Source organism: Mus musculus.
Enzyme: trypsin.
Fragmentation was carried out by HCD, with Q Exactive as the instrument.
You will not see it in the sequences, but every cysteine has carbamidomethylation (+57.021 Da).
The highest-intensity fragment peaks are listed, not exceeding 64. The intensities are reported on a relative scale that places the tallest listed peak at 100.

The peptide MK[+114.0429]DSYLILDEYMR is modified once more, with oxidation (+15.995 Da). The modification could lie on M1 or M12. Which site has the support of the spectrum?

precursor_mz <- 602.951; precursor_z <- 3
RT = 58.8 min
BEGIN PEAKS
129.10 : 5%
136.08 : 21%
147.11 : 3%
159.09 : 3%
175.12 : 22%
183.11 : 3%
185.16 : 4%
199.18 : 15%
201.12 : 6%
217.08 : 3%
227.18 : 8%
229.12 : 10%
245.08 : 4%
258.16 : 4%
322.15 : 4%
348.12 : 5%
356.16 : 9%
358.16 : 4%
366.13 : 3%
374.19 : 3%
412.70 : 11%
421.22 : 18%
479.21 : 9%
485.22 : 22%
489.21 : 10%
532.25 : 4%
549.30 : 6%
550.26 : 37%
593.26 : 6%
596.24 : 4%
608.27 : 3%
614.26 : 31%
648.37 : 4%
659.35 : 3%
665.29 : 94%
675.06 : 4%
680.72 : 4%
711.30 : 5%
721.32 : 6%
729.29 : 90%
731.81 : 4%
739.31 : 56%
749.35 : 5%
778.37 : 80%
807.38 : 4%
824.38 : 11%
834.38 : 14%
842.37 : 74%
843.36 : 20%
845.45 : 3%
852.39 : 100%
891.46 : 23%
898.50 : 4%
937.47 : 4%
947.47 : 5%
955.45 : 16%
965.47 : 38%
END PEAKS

Localized to M12: MK[+114.0429]DSYLILDEYM[+15.9949]R. The ion evidence from y(5) at 729.29, y(6) at 842.37 and b(6) at 852.39 matches a modified M12 and not a modification on M1.

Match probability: 0.99
Annotation: b(6) at 852.39; y(5)-CH4SO at 665.29; y(5) at 729.29; y(6)-CH4SO at 778.37; y(6) at 842.37; b(5) at 739.31; b(7) at 965.47; y(4)-CH4SO at 550.26; y(4) at 614.26; y(7)-CH4SO at 891.46; y(1) at 175.12; y(3) at 485.22; Imm-Y at 136.08; y(3)-CH4SO at 421.22; y(7) at 955.45; int(LI-CO) at 199.18; b(6)-H2O at 834.38; int(LD) at 229.12; b(3) at 489.21; int(DSYL) at 479.21; int(LI) at 227.18; int(LD-CO) at 201.12; int(DSY-H2O) at 348.12; b(7)-H2O at 947.47; y(4)-H2O at 596.24; int(DE) at 245.08; y(2) at 322.15; int(LDE) at 358.16; y(2)-CH4SO at 258.16; b(2) at 374.19; int(DE-CO) at 217.08; int(DSY) at 366.13